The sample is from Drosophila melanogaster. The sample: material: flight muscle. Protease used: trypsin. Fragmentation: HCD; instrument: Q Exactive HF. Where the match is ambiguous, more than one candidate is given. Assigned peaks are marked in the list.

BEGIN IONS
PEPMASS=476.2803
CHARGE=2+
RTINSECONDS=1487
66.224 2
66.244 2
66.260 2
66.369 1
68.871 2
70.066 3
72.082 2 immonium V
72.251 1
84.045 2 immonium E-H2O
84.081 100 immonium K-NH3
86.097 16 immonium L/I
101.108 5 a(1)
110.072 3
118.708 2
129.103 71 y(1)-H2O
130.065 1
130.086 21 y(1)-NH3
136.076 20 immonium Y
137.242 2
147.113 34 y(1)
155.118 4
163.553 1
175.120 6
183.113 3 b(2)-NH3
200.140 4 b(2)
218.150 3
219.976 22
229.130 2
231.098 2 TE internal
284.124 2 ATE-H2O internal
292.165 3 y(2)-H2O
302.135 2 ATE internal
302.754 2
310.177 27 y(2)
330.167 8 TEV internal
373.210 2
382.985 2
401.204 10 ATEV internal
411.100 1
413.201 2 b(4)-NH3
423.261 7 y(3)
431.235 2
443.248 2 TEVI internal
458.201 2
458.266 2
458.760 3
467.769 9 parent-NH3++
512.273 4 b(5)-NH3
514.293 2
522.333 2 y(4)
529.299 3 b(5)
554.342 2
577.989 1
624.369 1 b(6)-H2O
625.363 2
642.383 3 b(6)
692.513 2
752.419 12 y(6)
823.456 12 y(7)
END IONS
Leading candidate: KATEVIYK
How sure: 0.99
Mods: none
Chemical formula: C44H74N10O13
Precursor error: +2.5 ppm
Intensity explained: 83%
Source protein: ADP,ATP carrier protein (sesB, Q26365)
Protein positions: 259-266
Organism: Drosophila melanogaster
Precursor neutral mass: 950.546 Da